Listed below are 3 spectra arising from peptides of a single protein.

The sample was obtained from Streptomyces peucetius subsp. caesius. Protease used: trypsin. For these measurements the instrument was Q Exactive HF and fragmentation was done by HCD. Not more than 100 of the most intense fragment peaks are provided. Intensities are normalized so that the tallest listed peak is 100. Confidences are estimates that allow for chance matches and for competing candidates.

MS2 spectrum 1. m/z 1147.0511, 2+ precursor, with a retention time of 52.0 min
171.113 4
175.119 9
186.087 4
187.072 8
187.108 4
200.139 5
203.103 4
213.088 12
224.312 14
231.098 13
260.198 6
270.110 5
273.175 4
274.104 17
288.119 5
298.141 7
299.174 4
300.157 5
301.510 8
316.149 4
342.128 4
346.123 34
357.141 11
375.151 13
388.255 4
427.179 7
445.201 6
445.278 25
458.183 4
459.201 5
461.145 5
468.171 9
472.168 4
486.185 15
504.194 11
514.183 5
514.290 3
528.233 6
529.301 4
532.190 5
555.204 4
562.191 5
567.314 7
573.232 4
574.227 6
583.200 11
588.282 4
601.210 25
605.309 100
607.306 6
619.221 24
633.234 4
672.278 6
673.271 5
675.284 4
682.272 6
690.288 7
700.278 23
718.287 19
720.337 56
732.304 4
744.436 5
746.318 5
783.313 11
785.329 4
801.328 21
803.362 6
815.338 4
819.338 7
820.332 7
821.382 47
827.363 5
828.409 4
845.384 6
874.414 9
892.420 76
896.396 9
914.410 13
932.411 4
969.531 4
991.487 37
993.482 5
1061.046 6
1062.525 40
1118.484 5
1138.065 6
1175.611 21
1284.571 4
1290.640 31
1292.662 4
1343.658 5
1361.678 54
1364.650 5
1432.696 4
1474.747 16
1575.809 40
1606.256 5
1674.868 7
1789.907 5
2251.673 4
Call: SGETEDVTIADLAVATN[Deamidated]C[Carbamidomethyl]GQIK - 99%
Assigned peaks: AV internal (171.113) | GQ internal (186.087) | GE internal (187.072) | ET-CO internal (203.103) | ET-H2O internal (213.088) | ET internal (231.098) | y2 (260.198) | GET-H2O internal (270.110) | b3 (274.104) | GET internal (288.119) | DVT-H2O internal (298.141) | IAD internal (300.157) | DVT internal (316.149) | TED internal (346.123) | b4-H2O (357.141) | b4 (375.151) | y3 (388.255) | y4 (445.278) | C[Carbamidomethyl]GQI internal (459.201) | N[Deamidated]C[Carbamidomethyl]GQ internal (461.145) | b5-H2O (486.185) | b5 (504.194) | y5-NH3 (588.282) | b6-H2O (601.210) | y5 (605.309) | b6 (619.221) | b7-H2O (700.278) | b7 (718.287) | y6 (720.337) | b8-H2O (801.328) | b8 (819.338) | y7 (821.382) | y8-H2O (874.414) | y8 (892.420) | b9-H2O (914.410) | y9 (991.487) | y10 (1062.525) | b11 (1118.484) | y11 (1175.611) | y12 (1290.640) | y13-H2O (1343.658) | y13 (1361.678) | y14 (1474.747) | y15 (1575.809) | y16 (1674.868) | y17 (1789.907)

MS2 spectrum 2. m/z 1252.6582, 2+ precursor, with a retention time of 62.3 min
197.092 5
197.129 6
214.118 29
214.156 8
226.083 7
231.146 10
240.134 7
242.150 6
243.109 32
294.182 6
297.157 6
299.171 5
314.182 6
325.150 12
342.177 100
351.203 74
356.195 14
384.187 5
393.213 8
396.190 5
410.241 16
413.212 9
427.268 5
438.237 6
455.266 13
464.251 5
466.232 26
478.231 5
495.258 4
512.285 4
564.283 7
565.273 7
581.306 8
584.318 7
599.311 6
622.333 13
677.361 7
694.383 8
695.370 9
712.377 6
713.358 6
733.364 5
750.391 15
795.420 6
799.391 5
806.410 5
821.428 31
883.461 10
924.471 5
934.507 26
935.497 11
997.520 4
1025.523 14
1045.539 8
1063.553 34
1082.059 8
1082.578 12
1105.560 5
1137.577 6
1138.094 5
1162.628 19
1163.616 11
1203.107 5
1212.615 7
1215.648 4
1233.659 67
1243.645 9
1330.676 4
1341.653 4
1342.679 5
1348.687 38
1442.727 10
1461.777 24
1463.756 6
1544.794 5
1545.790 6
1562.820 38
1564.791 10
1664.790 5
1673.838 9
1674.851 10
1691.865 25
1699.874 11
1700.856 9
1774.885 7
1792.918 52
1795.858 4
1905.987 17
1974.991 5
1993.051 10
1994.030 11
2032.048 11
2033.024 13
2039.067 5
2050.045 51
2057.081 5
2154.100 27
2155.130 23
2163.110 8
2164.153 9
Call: VNQIGSLTETLDAVELAQRN[Deamidated]GFK - 99%
Assigned peaks: b2-NH3 (197.092) | b2 (214.118) | QI-CO internal (214.156) | QI internal (242.150) | NQ internal (243.109) | y2 (294.182) | QIG internal (299.171) | a3 (314.182) | b3-NH3 (325.150) | b3 (342.177) | y3 (351.203) | NQI internal (356.195) | NQIG internal (413.212) | a4 (427.268) | b4-NH3 (438.237) | b4 (455.266) | y4 (466.232) | b5-NH3 (495.258) | b5 (512.285) | b6-H2O (581.306) | b6 (599.311) | y5 (622.333) | b7-H2O (694.383) | b7-NH3 (695.370) | y6-NH3 (733.364) | y6 (750.391) | b8-H2O (795.420) | y7 (821.428) | b9-H2O (924.471) | y8 (934.507) | y19²⁺ (1025.523) | y9-H2O (1045.539) | y9 (1063.553) | y20²⁺ (1082.059) | y21-NH3²⁺ (1137.577) | y10 (1162.628) | y22²⁺ (1203.107) | y11-H2O (1215.648) | y11 (1233.659) | precursor-H2O²⁺ (1243.645) | y12-H2O (1330.676) | b13 (1342.679) | y12 (1348.687) | y13 (1461.777) | y14-H2O (1544.794) | y14-NH3 (1545.790) | y14 (1562.820) | y15-H2O (1673.838) | y15-NH3 (1674.851) | y15 (1691.865) | y16-H2O (1774.885) | y16 (1792.918) | y17 (1905.987) | y18-H2O (1974.991) | y18 (1993.051) | y19-H2O (2032.048) | y19-NH3 (2033.024) | b19 (2039.067) | y19 (2050.045) | b20 (2154.100) | y20 (2163.110)

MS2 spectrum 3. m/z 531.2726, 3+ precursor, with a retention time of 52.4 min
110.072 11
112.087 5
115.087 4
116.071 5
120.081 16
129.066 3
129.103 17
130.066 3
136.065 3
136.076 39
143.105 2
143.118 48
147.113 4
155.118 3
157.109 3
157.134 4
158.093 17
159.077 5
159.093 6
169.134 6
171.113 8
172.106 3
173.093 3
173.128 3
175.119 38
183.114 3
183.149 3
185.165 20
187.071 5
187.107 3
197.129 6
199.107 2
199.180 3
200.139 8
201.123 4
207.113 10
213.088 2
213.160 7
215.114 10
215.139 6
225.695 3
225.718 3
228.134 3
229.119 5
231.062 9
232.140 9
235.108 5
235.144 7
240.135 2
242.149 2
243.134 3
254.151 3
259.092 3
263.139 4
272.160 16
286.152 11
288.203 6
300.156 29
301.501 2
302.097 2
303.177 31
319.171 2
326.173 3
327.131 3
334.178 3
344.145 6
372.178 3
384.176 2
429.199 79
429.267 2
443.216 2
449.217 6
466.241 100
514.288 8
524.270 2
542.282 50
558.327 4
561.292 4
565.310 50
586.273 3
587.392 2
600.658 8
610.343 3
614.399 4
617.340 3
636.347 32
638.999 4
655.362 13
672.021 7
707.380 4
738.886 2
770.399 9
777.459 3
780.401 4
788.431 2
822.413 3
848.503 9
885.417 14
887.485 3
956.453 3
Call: [Carbamidomethyl]-IEEILDDAAVYAGR - 90%
Assigned peaks: immonium R-NH3 (112.087) | AG internal (129.066) | immonium Y (136.076) | a1 (143.118) | y1-H2O (157.109) | y1-NH3 (158.093) | DA-CO internal (159.077) | b1 (171.113) | y1 (175.119) | DA internal (187.071) | LD-CO internal (201.123) | YA-CO internal (207.113) | y2-NH3 (215.114) | EI-CO internal (215.139) | LD internal (229.119) | DD internal (231.062) | y2 (232.140) | YA internal (235.108) | VY-CO internal (235.144) | AAV internal (242.149) | EI internal (243.134) | EE internal (259.092) | VY internal (263.139) | a2 (272.160) | y3-NH3 (286.152) | b2 (300.156) | DDA internal (302.097) | y3 (303.177) | AVY internal (334.178) | LDD internal (344.145) | EEI internal (372.178) | b3 (429.199) | y4-NH3 (449.217) | y4 (466.241) | a4 (514.288) | b4-H2O (524.270) | b4 (542.282) | y5 (565.310) | y6 (636.347) | b5 (655.362) | y7 (707.380) | b6 (770.399) | y8 (822.413) | b7 (885.417) | b8 (956.453)

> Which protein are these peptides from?
Enolase (eno, A0ABY6I711).

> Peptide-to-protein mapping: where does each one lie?
VNQIGSLTETLDAVELAQRNGFK (338-360), SGETEDVTIADLAVATNCGQIK (367-388), IEEILDDAAVYAGR (407-420).

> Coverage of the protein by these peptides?
59 of the 430 residues, or 14%.